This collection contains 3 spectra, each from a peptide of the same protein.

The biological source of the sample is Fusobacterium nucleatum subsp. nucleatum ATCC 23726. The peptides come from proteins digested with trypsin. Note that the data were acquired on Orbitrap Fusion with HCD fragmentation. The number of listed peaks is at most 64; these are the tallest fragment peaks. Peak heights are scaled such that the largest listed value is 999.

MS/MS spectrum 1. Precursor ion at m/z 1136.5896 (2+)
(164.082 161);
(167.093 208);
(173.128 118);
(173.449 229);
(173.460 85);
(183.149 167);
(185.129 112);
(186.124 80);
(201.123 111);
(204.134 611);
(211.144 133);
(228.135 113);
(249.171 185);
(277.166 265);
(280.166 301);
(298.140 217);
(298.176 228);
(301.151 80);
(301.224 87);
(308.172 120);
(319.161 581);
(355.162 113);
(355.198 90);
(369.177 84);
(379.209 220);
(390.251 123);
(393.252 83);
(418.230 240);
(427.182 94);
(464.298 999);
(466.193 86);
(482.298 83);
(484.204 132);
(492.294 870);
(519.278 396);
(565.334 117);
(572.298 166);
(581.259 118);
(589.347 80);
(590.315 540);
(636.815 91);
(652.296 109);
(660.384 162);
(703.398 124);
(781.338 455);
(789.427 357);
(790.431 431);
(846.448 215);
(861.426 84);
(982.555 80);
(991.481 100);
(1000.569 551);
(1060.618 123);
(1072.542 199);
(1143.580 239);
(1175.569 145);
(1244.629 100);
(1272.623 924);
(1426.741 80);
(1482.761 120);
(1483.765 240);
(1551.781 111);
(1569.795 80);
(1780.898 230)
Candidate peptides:
  AILGHPAEGPEAEPISIATVDGK (90%)
Annotated peaks:
(164.082 161) <unknown>;
(167.093 208) <unknown>;
(173.128 118) <internal IS-CO>;
(173.449 229) <unknown>;
(173.460 85) <unknown>;
(183.149 167) <internal PI-CO>;
(185.129 112) <b2>;
(186.124 80) <y2-H2O>;
(201.123 111) <internal IS>;
(204.134 611) <y2>;
(211.144 133) <internal PI>;
(228.135 113) <unknown>;
(249.171 185) <unknown>;
(277.166 265) <unknown>;
(280.166 301) <internal PIS-H2O>;
(298.140 217) <internal PAE>;
(298.176 228) <internal PIS>;
(301.151 80) <y3-H2O>;
(301.224 87) <unknown>;
(308.172 120) <internal LGH>;
(319.161 581) <y3>;
(355.162 113) <internal PAEG>;
(355.198 90) <unknown>;
(369.177 84) <unknown>;
(379.209 220) <unknown>;
(390.251 123) <unknown>;
(393.252 83) <unknown>;
(418.230 240) <y4>;
(427.182 94) <internal PEAE>;
(464.298 999) <a5>;
(466.193 86) <unknown>;
(482.298 83) <internal PISIA>;
(484.204 132) <unknown>;
(492.294 870) <b5>;
(519.278 396) <y5>;
(565.334 117) <unknown>;
(572.298 166) <b12^2>;
(581.259 118) <internal PAEGPE>;
(589.347 80) <b6>;
(590.315 540) <y6>;
(636.815 91) <b13^2>;
(652.296 109) <unknown>;
(660.384 162) <b7>;
(703.398 124) <y7>;
(781.338 455) <unknown>;
(789.427 357) <b8>;
(790.431 431) <y8>;
(846.448 215) <b9>;
(861.426 84) <unknown>;
(982.555 80) <y10-H2O>;
(991.481 100) <unknown>;
(1000.569 551) <y10>;
(1060.618 123) <unknown>;
(1072.542 199) <b11>;
(1143.580 239) <b12>;
(1175.569 145) <unknown>;
(1244.629 100) <a13>;
(1272.623 924) <b13>;
(1426.741 80) <y14>;
(1482.761 120) <b15>;
(1483.765 240) <y15>;
(1551.781 111) <b16-H2O>;
(1569.795 80) <b16>;
(1780.898 230) <y18>

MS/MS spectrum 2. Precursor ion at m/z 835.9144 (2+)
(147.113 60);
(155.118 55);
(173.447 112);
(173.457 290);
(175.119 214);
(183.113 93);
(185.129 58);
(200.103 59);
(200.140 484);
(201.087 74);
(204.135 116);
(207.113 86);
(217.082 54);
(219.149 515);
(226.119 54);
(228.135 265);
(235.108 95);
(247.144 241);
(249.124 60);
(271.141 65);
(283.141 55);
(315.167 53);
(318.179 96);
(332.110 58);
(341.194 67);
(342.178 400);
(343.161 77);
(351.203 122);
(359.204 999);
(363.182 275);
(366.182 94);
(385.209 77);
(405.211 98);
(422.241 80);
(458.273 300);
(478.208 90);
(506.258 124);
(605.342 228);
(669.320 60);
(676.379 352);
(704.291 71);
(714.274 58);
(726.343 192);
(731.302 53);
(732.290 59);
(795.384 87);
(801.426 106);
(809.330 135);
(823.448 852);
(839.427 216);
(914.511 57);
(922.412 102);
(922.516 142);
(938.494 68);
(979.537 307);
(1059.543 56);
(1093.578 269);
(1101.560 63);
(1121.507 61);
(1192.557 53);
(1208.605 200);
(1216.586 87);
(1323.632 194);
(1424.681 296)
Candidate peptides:
  VFTDDNGVFAFVPSR (99%)
Annotated peaks:
(147.113 60) <unknown>;
(155.118 55) <unknown>;
(173.447 112) <unknown>;
(173.457 290) <unknown>;
(175.119 214) <y1>;
(183.113 93) <unknown>;
(185.129 58) <unknown>;
(200.103 59) <unknown>;
(200.140 484) <unknown>;
(201.087 74) <unknown>;
(204.135 116) <unknown>;
(207.113 86) <unknown>;
(217.082 54) <internal TD>;
(219.149 515) <a2>;
(226.119 54) <unknown>;
(228.135 265) <unknown>;
(235.108 95) <unknown>;
(247.144 241) <b2>;
(249.124 60) <internal FT>;
(271.141 65) <internal NGV>;
(283.141 55) <unknown>;
(315.167 53) <unknown>;
(318.179 96) <unknown>;
(332.110 58) <internal TDD>;
(341.194 67) <y3-H2O>;
(342.178 400) <y3-NH3>;
(343.161 77) <unknown>;
(351.203 122) <unknown>;
(359.204 999) <y3>;
(363.182 275) <unknown>;
(366.182 94) <internal FAF>;
(385.209 77) <unknown>;
(405.211 98) <unknown>;
(422.241 80) <unknown>;
(458.273 300) <y4>;
(478.208 90) <unknown>;
(506.258 124) <unknown>;
(605.342 228) <y5>;
(669.320 60) <unknown>;
(676.379 352) <y6>;
(704.291 71) <unknown>;
(714.274 58) <unknown>;
(726.343 192) <unknown>;
(731.302 53) <b7-H2O>;
(732.290 59) <b7-NH3>;
(795.384 87) <unknown>;
(801.426 106) <unknown>;
(809.330 135) <unknown>;
(823.448 852) <y7>;
(839.427 216) <unknown>;
(914.511 57) <unknown>;
(922.412 102) <unknown>;
(922.516 142) <y8>;
(938.494 68) <unknown>;
(979.537 307) <y9>;
(1059.543 56) <unknown>;
(1093.578 269) <y10>;
(1101.560 63) <unknown>;
(1121.507 61) <unknown>;
(1192.557 53) <unknown>;
(1208.605 200) <y11>;
(1216.586 87) <unknown>;
(1323.632 194) <y12>;
(1424.681 296) <y13>
Likely interfering peptide: NINLDYVLGYTSGNK, 2+, precursor 835.92. Ions: 147.113 y1; 228.135 b2; 318.179 y3; 405.211 y4; 506.258 y5; 669.320 y6; 726.343 y7; 839.427 y8; 938.494 y9; 1101.560 y10; 1216.586 y11

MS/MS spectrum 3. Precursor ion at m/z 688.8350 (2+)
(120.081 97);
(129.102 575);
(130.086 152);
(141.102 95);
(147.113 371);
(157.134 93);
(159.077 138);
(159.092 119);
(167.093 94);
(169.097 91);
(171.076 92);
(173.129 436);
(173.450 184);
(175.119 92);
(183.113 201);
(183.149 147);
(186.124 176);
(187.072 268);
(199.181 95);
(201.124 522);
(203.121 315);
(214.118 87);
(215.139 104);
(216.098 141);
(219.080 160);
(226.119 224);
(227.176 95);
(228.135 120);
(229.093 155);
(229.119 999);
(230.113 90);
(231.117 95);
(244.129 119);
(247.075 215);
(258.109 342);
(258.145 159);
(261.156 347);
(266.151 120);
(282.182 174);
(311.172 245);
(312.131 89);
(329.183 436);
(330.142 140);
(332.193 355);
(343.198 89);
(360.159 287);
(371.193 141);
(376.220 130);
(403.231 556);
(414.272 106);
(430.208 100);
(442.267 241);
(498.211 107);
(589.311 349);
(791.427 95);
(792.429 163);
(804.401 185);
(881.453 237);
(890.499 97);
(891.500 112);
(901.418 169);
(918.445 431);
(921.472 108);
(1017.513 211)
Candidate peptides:
  IDMVNNTWAANK (99%)
Annotated peaks:
(120.081 97) <unknown>;
(129.102 575) <y1-H2O>;
(130.086 152) <y1-NH3>;
(141.102 95) <unknown>;
(147.113 371) <y1>;
(157.134 93) <unknown>;
(159.077 138) <unknown>;
(159.092 119) <Imm-W>;
(167.093 94) <unknown>;
(169.097 91) <unknown>;
(171.076 92) <unknown>;
(173.129 436) <unknown>;
(173.450 184) <unknown>;
(175.119 92) <unknown>;
(183.113 201) <unknown>;
(183.149 147) <unknown>;
(186.124 176) <unknown>;
(187.072 268) <unknown>;
(199.181 95) <unknown>;
(201.124 522) <a2>;
(203.121 315) <unknown>;
(214.118 87) <unknown>;
(215.139 104) <unknown>;
(216.098 141) <unknown>;
(219.080 160) <unknown>;
(226.119 224) <unknown>;
(227.176 95) <unknown>;
(228.135 120) <unknown>;
(229.093 155) <unknown>;
(229.119 999) <b2>;
(230.113 90) <unknown>;
(231.117 95) <unknown>;
(244.129 119) <y2-NH3>;
(247.075 215) <unknown>;
(258.109 342) <unknown>;
(258.145 159) <unknown>;
(261.156 347) <y2>;
(266.151 120) <unknown>;
(282.182 174) <unknown>;
(311.172 245) <unknown>;
(312.131 89) <internal NNT-H2O>;
(329.183 436) <unknown>;
(330.142 140) <internal NNT>;
(332.193 355) <y3>;
(343.198 89) <unknown>;
(360.159 287) <b3>;
(371.193 141) <unknown>;
(376.220 130) <unknown>;
(403.231 556) <y4>;
(414.272 106) <unknown>;
(430.208 100) <internal TWAA>;
(442.267 241) <unknown>;
(498.211 107) <unknown>;
(589.311 349) <y5>;
(791.427 95) <unknown>;
(792.429 163) <unknown>;
(804.401 185) <y7>;
(881.453 237) <unknown>;
(890.499 97) <unknown>;
(891.500 112) <unknown>;
(901.418 169) <y8-NH3>;
(918.445 431) <y8>;
(921.472 108) <unknown>;
(1017.513 211) <y9>

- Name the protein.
  Nickel transporter (HMPREF0397_1681, D5REP6).

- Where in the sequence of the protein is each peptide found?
  AILGHPAEGPEAEPISIATVDGK (41-63), IDMVNNTWAANK (201-212), VFTDDNGVFAFVPSR (221-235).

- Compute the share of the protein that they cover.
  Of the 264 residues in the protein, the peptides cover 50, or 19%.